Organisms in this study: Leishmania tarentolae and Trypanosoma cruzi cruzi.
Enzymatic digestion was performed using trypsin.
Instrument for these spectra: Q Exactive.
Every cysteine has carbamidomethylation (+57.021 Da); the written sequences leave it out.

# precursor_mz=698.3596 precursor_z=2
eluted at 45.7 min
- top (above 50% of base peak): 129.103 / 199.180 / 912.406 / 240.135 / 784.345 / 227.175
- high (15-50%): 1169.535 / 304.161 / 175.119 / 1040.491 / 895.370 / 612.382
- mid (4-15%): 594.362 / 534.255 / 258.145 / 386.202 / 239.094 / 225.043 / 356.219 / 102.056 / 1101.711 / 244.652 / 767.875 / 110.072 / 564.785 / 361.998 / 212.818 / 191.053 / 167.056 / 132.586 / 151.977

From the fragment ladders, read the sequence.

With a charge of 2+, the precursor at m/z 698.3596 amounts to 1394.705 Da as a neutral molecule.

y series read C-terminus first; origin at water plus a proton (19.018):
y1 175.119: +156.101 = R
y2 304.161: +129.042 = E
y4 534.255: +230.094 = a gap that could be E + T, or M + V
y6 784.345: +250.090 = a gap that could be S + Y
y7 912.406: +128.061 = Q
y8 1040.491: +128.085 = K
y9 1169.535: +129.044 = E
End of the y ladder to MH+: 226.18 = perhaps L/I + L/I

Starting from a proton (1.007), the b series reads from the N-terminus:
b2 227.175: +226.168 = perhaps L/I + L/I
b3 356.219: +129.044 = E
b5 612.382: +256.163 = a gap that could be K + Q

From these steps alone: [226.168 Da]EKQ[250.090 Da][230.094 Da]ER.

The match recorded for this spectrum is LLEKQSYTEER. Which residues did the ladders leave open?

LL accounts for the 226.168 gap (calc. 226.168).
SY accounts for the 250.090 gap (calc. 250.095).
TE accounts for the 230.094 gap (calc. 230.090).
Total: 1394.704 Da calculated, 1394.705 Da from the precursor.

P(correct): 99%
Fragment matches: 102.056 -> imm. E, 175.119 -> y1+, 199.180 -> a2+, 227.175 -> b2+, 240.135 -> EK-H2O internal, 258.145 -> EK internal, 304.161 -> y2+, 356.219 -> b3+, 386.202 -> EKQ internal, 534.255 -> y4+, 594.362 -> b5-H2O+, 612.382 -> b5+, 784.345 -> y6+, 895.370 -> y7-NH3+, 912.406 -> y7+, 1040.491 -> y8+, 1169.535 -> y9+